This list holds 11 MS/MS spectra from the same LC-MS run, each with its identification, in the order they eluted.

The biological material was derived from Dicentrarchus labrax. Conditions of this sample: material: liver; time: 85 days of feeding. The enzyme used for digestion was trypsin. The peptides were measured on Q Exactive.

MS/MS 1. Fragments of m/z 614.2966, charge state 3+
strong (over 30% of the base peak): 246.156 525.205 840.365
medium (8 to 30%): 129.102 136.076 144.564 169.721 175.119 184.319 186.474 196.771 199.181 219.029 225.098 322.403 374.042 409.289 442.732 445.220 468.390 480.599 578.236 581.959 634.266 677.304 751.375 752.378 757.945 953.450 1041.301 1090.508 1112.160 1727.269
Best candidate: LIHSDNAHIYVC[Carbamidomethyl]GDAR - highly likely
Mods: carbamidomethylation on C12 | Intensity explained: 52% | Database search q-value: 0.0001 | Measured neutral mass: 1839.868 Da
Fragment matches: 175.119 [y(1)+] | 246.156 [y(2)+] | 578.236 [y(5)+] | 677.304 [y(6)+] | 840.365 [y(7)+] | 953.450 [y(8)+] | 1090.508 [y(9)+] | 751.375 [b(7)+] | 199.181 [a(2)+] | 225.098 [int(HS)] | 136.076 [imm. Y]

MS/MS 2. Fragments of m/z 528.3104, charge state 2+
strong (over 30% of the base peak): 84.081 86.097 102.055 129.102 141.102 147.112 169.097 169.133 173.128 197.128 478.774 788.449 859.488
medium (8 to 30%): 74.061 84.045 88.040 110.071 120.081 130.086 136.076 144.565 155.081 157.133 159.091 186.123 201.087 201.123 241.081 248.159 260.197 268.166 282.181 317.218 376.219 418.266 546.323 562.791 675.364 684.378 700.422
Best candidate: VPALEQTGIK - almost certain
Mods: none | Intensity explained: 75% | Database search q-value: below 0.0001 | Measured neutral mass: 1054.606 Da
Fragment matches: 147.112 [y(1)+] | 260.197 [y(2)+] | 317.218 [y(3)+] | 418.266 [y(4)+] | 546.323 [y(5)+] | 675.364 [y(6)+] | 788.449 [y(7)+] | 859.488 [y(8)+] | 478.774 [y(9)++] | 197.128 [b(2)+] | 268.166 [b(3)+] | 129.102 [y(1)-H2O+] | 130.086 [y(1)-NH3+] | 169.133 [a(2)+] | 141.102 [int(PA-CO)] | 169.097 [int(PA)] | 282.181 [int(PAL)] | 74.061 [imm. T] | 84.045 [imm. E-H2O] | 84.081 [imm. K-NH3] | 86.097 [imm. L/I] | 102.055 [imm. E]

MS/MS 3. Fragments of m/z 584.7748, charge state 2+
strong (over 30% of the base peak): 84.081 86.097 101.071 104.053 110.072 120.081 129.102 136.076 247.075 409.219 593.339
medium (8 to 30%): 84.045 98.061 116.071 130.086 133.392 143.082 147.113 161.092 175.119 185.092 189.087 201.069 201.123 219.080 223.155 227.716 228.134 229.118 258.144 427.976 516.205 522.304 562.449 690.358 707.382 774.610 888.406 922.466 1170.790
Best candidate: MDSQNAISFR - almost certain
Mods: none | Intensity explained: 52% | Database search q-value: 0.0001 | Measured neutral mass: 1167.535 Da
Fragment matches: 175.119 [y(1)+] | 409.219 [y(3)+] | 522.304 [y(4)+] | 593.339 [y(5)+] | 707.382 [y(6)+] | 922.466 [y(8)+] | 247.075 [b(2)+] | 690.358 [y(6)-NH3+] | 219.080 [a(2)+] | 201.123 [int(IS)] | 84.045 [imm. Q-NH3] | 86.097 [imm. L/I] | 101.071 [imm. Q] | 104.053 [imm. M] | 120.081 [imm. F]

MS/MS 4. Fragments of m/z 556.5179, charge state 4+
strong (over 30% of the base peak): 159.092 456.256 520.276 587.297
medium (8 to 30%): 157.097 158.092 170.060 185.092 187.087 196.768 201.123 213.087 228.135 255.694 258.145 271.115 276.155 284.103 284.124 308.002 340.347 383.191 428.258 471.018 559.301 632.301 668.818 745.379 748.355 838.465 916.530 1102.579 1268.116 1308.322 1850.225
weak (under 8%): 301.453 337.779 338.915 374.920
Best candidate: RLGEMWNGTASEDKQPFEK - highly likely
Mods: none | Intensity explained: 53% | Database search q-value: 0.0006 | Measured neutral mass: 2222.042 Da
Fragment matches: 276.155 [y(2)+] | 520.276 [y(4)+] | 668.818 [y(12)++] | 456.256 [b(4)+] | 587.297 [b(5)+] | 258.145 [y(2)-H2O+] | 428.258 [a(4)+] | 559.301 [a(5)+] | 159.092 [imm. W]

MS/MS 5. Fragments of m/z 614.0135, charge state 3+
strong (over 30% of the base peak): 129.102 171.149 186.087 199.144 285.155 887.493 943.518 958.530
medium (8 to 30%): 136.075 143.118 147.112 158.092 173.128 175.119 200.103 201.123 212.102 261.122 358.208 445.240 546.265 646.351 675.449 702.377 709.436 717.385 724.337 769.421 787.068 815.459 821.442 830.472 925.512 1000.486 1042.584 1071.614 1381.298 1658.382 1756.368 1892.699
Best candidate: VVAQSGNIIAGIANEQKK - highly likely
Mods: none | Intensity explained: 42% | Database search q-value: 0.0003 | Measured neutral mass: 1839.019 Da
Fragment matches: 147.112 [y(1)+] | 646.351 [y(5)+] | 717.385 [y(6)+] | 830.472 [y(7)+] | 887.493 [y(8)+] | 958.530 [y(9)+] | 1071.614 [y(10)+] | 821.442 [y(16)++] | 199.144 [b(2)+] | 769.421 [b(8)+] | 129.102 [y(1)-H2O+] | 171.149 [a(2)+] | 285.155 [int(GNI)]

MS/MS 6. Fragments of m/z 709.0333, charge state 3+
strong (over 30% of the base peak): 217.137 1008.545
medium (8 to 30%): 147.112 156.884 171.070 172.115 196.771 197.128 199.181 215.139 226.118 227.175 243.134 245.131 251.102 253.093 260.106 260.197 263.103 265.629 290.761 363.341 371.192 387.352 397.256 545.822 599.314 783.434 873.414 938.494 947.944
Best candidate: MILEQMQKDPQALSDHLK - highly likely
Mods: none | Intensity explained: 68% | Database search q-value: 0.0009 | Measured neutral mass: 2124.078 Da
Fragment matches: 147.112 [y(1)+] | 260.197 [y(2)+] | 397.256 [y(3)+] | 599.314 [y(5)+] | 783.434 [y(7)+] | 1008.545 [y(9)+] | 245.131 [b(2)+] | 217.137 [a(2)+] | 199.181 [int(IL-CO)] | 215.139 [int(LE-CO)] | 226.118 [int(PQ)] | 227.175 [int(IL)] | 243.134 [int(LE)] | 253.093 [int(DH)] | 260.106 [int(QM)] | 371.192 [int(LEQ)]

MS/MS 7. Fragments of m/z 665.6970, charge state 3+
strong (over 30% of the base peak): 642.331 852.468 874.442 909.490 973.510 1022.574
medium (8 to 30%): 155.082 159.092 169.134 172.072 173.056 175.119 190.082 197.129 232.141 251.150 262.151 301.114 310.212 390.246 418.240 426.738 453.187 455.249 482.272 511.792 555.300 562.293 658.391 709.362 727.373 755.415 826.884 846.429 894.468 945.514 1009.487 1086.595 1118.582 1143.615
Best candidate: RPLDGTSFVLGPLSHSGVR - almost certain
Mods: none | Intensity explained: 67% | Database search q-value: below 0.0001 | Measured neutral mass: 1994.069 Da
Fragment matches: 175.119 [y(1)+] | 418.240 [y(4)+] | 555.300 [y(5)+] | 642.331 [y(6)+] | 755.415 [y(7)+] | 852.468 [y(8)+] | 426.738 [y(8)++] | 909.490 [y(9)+] | 455.249 [y(9)++] | 1022.574 [y(10)+] | 511.792 [y(10)++] | 482.272 [b(4)+] | 727.373 [b(7)+] | 874.442 [b(8)+] | 973.510 [b(9)+] | 1086.595 [b(10)+] | 1143.615 [b(11)+] | 709.362 [b(7)-H2O+] | 945.514 [a(9)+] | 155.082 [int(GP)] | 173.056 [int(DG)]

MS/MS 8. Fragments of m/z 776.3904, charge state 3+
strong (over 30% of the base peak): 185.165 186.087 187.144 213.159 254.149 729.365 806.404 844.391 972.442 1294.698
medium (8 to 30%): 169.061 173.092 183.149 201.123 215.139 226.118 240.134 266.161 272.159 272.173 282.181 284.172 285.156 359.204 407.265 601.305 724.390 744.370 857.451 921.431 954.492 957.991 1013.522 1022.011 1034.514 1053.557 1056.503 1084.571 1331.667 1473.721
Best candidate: GQVPPLVTTDFTVQDQGNASPR - highly likely
Mods: none | Intensity explained: 36% | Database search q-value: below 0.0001 | Measured neutral mass: 2326.149 Da
Fragment matches: 272.173 [y(2)+] | 359.204 [y(3)+] | 601.305 [y(6)+] | 729.365 [y(7)+] | 844.391 [y(8)+] | 972.442 [y(9)+] | 1022.011 [y(19)++] | 186.087 [b(2)+] | 285.156 [b(3)+] | 169.061 [b(2)-NH3+] | 407.265 [int(VPPL)]

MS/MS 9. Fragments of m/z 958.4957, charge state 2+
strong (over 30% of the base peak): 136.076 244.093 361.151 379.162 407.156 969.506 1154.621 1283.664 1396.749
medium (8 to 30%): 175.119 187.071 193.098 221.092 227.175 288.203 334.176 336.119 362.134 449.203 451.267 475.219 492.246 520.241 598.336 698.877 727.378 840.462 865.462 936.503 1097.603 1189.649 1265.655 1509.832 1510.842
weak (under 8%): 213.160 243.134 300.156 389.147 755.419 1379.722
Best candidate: ADGYILEGKELEFYLR - almost certain
Mods: none | Intensity explained: 90% | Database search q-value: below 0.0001 | Measured neutral mass: 1914.977 Da
Fragment matches: 175.119 [y(1)+] | 288.203 [y(2)+] | 451.267 [y(3)+] | 598.336 [y(4)+] | 727.378 [y(5)+] | 840.462 [y(6)+] | 969.506 [y(7)+] | 1097.603 [y(8)+] | 1154.621 [y(9)+] | 1283.664 [y(10)+] | 1396.749 [y(11)+] | 698.877 [y(11)++] | 1509.832 [y(12)+] | 755.419 [y(12)++] | 865.462 [y(14)++] | 187.071 [b(2)+] | 244.093 [b(3)+] | 407.156 [b(4)+] | 520.241 [b(5)+] | 1265.655 [y(10)-H2O+] | 1379.722 [y(11)-NH3+] | 389.147 [b(4)-H2O+] | 379.162 [a(4)+] | 492.246 [a(5)+] | 193.098 [int(GY-CO)] | 221.092 [int(GY)] | 227.175 [int(IL)] | 243.134 [int(LE)] | 300.156 [int(LEG)] | 334.176 [int(GYI)] | 336.119 [int(DGY)] | 449.203 [int(DGYI)] | 136.076 [imm. Y] | 1510.842 [y(12)+ 13C]

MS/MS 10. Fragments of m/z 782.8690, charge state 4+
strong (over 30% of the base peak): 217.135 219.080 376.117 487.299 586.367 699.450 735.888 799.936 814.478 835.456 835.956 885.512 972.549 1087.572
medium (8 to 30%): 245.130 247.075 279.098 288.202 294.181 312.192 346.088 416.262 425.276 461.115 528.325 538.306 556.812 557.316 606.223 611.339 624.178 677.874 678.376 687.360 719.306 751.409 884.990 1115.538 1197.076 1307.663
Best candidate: DMEFTIYDDDDVAPFLEGLEERPQRK - highly likely
Mods: none | Intensity explained: 42% | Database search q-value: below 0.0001 | Measured neutral mass: 3127.447 Da
Fragment matches: 528.325 [y(4)+] | 556.812 [y(9)++] | 677.874 [y(11)++] | 751.409 [y(12)++] | 799.936 [y(13)++] | 835.456 [y(14)++] | 884.990 [y(15)++] | 247.075 [b(2)+] | 376.117 [b(3)+] | 606.223 [b(5)-H2O+] | 719.306 [b(6)-H2O+] | 219.080 [a(2)+] | 346.088 [int(DDD)] | 461.115 [int(DDDD)] | 557.316 [y(9)++ 13C] | 678.376 [y(11)++ 13C] | 835.956 [y(14)++ 13C]
Apparently also in the isolation window: MLPTIIADNAGYDSADLVAQLR, 3+, precursor 783.07. Ions: 245.130 [b(2)+] | 288.202 [y(2)+] | 416.262 [y(3)+] | 487.299 [y(4)+] | 586.367 [y(5)+] | 699.450 [y(6)+] | 814.478 [y(7)+] | 885.512 [y(8)+] | 972.549 [y(9)+] | 1087.572 [y(10)+] | 1307.663 [y(12)+]

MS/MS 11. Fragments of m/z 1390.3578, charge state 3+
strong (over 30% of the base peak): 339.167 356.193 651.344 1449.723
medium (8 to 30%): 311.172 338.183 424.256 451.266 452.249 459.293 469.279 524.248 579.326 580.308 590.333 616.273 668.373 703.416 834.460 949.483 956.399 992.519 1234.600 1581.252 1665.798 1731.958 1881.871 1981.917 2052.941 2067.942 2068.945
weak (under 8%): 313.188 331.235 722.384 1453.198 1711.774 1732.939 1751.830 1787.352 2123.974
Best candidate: QNLLQAAGNVGQASGELLSHIGETDTDPQFQDMLMQLAK - highly likely
Mods: none | Intensity explained: 77% | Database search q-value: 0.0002 | Measured neutral mass: 4168.052 Da
Fragment matches: 331.235 [y(3)+] | 459.293 [y(4)+] | 590.333 [y(5)+] | 703.416 [y(6)+] | 834.460 [y(7)+] | 949.483 [y(8)+] | 1449.723 [y(12)+] | 1665.798 [y(14)+] | 1881.871 [y(16)+] | 2067.942 [y(18)+] | 356.193 [b(3)+] | 469.279 [b(4)+] | 668.373 [b(6)+] | 338.183 [b(3)-H2O+] | 339.167 [b(3)-NH3+] | 451.266 [b(4)-H2O+] | 452.249 [b(4)-NH3+] | 579.326 [b(5)-H2O+] | 580.308 [b(5)-NH3+] | 651.344 [b(6)-NH3+] | 722.384 [b(7)-NH3+] | 992.519 [b(10)-NH3+] | 313.188 [int(LQA)] | 616.273 [int(PQFQD)] | 2068.945 [y(18)+ 13C]